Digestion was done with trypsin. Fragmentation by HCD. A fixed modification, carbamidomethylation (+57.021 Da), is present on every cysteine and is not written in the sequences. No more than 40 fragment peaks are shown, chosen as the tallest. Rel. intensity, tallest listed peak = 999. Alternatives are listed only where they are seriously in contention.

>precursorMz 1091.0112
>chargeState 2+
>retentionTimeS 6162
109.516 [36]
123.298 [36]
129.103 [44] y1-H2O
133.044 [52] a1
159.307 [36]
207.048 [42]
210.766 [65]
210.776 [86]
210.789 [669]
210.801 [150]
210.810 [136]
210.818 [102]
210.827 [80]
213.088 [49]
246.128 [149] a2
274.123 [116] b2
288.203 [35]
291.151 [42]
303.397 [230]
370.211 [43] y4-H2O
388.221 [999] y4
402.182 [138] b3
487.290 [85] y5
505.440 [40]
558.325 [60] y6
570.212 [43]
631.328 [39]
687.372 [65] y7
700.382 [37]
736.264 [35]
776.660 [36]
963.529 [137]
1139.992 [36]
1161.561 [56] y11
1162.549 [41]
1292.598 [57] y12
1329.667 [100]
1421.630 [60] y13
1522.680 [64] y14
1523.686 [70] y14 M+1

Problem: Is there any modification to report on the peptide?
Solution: Negative.

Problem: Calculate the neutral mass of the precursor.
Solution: 2180.008 Da, where the mass equals 2 times (m/z − 1.00728).

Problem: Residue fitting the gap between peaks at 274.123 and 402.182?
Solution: The gap is 128.059, which matches glutamine (Q), residue mass 128.059.

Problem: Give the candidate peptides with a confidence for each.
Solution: CLQSGITEMTCNVEAVPGSK
Est. probability: 0.99